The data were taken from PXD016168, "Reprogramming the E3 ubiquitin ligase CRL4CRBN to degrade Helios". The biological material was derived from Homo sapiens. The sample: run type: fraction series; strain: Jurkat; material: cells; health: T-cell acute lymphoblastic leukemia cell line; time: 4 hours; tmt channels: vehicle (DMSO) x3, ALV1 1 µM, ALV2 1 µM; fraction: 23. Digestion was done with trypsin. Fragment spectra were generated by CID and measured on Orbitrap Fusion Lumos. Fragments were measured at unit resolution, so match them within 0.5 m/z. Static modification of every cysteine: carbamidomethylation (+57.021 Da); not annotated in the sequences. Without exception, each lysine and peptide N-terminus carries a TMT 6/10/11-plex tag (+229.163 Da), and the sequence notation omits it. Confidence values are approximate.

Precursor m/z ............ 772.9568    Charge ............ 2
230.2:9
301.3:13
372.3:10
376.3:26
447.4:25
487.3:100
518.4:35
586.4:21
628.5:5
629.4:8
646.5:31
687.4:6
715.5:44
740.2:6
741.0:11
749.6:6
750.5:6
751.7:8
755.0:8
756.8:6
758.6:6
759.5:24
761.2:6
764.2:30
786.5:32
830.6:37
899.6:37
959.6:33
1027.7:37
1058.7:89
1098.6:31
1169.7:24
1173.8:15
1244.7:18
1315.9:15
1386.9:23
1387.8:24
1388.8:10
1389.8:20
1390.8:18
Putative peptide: AADVEALQAAK
Confidence: confident, 99%
Lower-ranked matches: nothing close
Mods: only the fixed ones | Molecular formula: C62[13C]8H119N15[15N]2O21 | Bonds covered: 10 of 10 | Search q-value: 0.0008 | Precursor neutral mass: 1543.899 Da | Cleavage: one end was not made by the enzyme | Order not fixed by the main ion series: none
Fragment assignments: b1 = 301.3, b2 = 372.3, y1 = 376.3, y2 = 447.4, b3 = 487.3, y3 = 518.4, b4 = 586.4, y4-H2O = 628.5, y4-NH3 = 629.4, y4 = 646.5, a5 = 687.4, b5 = 715.5, a6 = 758.6, y5 = 759.5, prec-H2O^2 = 764.2, b6 = 786.5, y6 = 830.6, b7 = 899.6, y7 = 959.6, b8 = 1027.7, y8 = 1058.7, b9 = 1098.6, b10 = 1169.7, y9 = 1173.8, y10 = 1244.7